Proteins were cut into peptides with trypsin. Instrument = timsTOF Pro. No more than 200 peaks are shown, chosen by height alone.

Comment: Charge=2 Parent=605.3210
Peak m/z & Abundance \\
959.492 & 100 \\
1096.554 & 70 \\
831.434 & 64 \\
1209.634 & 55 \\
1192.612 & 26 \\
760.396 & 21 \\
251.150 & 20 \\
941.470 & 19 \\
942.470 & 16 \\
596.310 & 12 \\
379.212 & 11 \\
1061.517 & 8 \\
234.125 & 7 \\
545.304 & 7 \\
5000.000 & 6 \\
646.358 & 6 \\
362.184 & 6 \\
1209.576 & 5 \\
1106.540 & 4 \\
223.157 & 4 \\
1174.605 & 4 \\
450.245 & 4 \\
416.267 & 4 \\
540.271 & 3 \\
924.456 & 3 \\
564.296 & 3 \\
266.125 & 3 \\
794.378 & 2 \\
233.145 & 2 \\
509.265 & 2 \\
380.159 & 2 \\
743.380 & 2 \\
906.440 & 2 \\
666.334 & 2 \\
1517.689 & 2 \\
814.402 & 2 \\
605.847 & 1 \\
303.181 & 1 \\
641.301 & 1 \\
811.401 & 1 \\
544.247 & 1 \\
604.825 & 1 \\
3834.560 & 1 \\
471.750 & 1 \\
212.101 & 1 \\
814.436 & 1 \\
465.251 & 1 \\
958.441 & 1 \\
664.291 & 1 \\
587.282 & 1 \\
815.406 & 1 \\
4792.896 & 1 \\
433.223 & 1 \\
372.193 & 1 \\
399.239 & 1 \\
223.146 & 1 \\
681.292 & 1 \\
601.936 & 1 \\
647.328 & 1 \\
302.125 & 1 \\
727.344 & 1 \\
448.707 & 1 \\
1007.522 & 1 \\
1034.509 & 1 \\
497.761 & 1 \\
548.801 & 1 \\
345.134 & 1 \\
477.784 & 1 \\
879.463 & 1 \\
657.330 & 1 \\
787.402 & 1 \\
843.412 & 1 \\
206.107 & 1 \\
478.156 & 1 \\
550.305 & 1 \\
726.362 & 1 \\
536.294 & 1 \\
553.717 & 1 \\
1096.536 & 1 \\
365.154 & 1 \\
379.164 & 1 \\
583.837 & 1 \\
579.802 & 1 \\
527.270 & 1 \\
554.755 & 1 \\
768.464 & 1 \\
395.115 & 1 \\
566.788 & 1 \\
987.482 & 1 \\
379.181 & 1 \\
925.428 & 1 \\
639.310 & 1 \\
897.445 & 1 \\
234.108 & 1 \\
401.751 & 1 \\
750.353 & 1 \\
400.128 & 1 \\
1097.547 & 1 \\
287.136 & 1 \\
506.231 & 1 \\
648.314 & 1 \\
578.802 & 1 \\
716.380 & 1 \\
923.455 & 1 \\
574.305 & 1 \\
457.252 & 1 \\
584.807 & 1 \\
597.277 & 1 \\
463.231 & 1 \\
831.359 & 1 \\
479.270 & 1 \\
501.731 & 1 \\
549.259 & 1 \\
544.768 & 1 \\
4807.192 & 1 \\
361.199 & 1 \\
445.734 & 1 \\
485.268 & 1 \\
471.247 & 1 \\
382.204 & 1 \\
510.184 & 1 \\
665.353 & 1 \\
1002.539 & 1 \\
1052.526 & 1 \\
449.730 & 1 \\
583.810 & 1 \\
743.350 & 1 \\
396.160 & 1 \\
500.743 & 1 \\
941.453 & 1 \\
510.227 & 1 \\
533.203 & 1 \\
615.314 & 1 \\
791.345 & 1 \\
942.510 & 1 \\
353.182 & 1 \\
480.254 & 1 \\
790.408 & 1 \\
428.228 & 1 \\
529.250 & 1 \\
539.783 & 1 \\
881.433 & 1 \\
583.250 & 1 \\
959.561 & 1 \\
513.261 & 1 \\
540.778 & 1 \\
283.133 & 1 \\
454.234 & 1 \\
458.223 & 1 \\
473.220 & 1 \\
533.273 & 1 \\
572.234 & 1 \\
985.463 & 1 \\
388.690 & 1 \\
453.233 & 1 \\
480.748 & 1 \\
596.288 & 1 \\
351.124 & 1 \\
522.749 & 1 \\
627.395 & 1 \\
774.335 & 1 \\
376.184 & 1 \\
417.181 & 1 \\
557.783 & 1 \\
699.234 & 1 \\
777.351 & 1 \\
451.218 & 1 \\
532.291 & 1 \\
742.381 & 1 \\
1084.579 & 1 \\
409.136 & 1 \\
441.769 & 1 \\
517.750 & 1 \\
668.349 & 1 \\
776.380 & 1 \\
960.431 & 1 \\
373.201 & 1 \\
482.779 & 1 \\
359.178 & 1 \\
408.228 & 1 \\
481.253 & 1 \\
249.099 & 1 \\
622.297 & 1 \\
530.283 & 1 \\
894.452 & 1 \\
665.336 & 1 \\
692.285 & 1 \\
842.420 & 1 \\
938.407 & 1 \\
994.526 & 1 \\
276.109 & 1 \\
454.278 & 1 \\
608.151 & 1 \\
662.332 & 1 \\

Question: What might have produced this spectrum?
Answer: LHQANTELQR
Reliability: confident

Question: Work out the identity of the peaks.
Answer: a2 at 223.157, b2-H2O at 233.145, b2 at 251.150, int. HQ at 266.125, int. ANT at 287.136, y2 at 303.181, b3-H2O at 361.199, b3-NH3 at 362.184, y6-NH3++ at 372.193, b3 at 379.212, b7-H2O++ at 388.690, y3-NH3 at 399.239, y3 at 416.267, b4-NH3 at 433.223, b4 at 450.245, b8++ at 454.234, int. NTEL at 458.223, y8-H2O++ at 471.247, y8++ at 480.254, b9-H2O++ at 509.265, a5 at 536.294, y9-H2O++ at 539.783, y9-NH3++ at 540.271, y4 at 545.304, b5 at 564.296, precursor-H2O++ at 596.310, y5 at 646.358, b6-H2O at 647.328, b6-NH3 at 648.314, b6 at 665.336, y6-H2O at 742.381, y6-NH3 at 743.380, y6 at 760.396, b7-H2O at 776.380, b7-NH3 at 777.351, b7 at 794.378, y7-NH3 at 814.402, y7-NH3 isotope at 815.406, y7 at 831.434, y8-H2O at 941.470, y8-H2O isotope at 942.470, y8 at 959.492, y9 at 1096.554, precursor at 1209.634

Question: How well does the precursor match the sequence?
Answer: Error +1.0 ppm vs. calculated m/z 605.3204.